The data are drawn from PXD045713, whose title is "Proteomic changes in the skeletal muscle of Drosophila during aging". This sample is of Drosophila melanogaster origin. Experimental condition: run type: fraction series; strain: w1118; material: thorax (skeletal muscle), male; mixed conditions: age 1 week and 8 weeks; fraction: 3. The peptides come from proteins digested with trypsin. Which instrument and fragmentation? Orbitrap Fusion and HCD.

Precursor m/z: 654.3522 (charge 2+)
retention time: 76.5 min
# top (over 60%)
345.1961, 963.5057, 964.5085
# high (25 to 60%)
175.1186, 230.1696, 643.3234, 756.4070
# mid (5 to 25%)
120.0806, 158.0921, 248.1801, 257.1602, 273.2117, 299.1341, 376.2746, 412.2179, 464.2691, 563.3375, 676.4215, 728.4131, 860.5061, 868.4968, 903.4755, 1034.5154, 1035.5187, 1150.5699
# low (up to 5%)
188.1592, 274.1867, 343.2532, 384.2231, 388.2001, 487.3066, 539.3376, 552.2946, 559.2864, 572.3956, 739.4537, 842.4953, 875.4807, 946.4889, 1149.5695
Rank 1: (+229.16)-DPSNLFMVR
Estimated confidence: firm
Not ruled out: none found
PTMs: a TMT 6/10/11-plex tag on the N-terminus; Chemical formula: C55[13C]4H95N14[15N]O16S; Theoretical neutral mass: 1306.6906 Da; Mass error: -0.6 ppm; Intensity explained: 77%; Backbone bonds with an ion: 6 of 8; Protein match: 26S proteasome non-ATPase regulatory subunit 2 (Rpn1, Q9VW54); Position in protein: 766-774; Observed mass: 1306.690 Da; Order taken from the database: P2-N4
Fragment annotation:
120.08	immonium F
158.09	y1-NH3
175.12	y1
230.17	intact tag
257.16	y2-NH3
274.19	y2
299.13	internal PSN
345.20	b1
388.20	y3-NH3
412.22	internal PSNL
552.29	y4
559.29	internal PSNLF
643.32	b4
728.41	a5
756.41	b5
875.48	a6
903.48	b6
963.51	y8
964.51	y8 isotope
1034.52	b7
1035.52	b7 isotope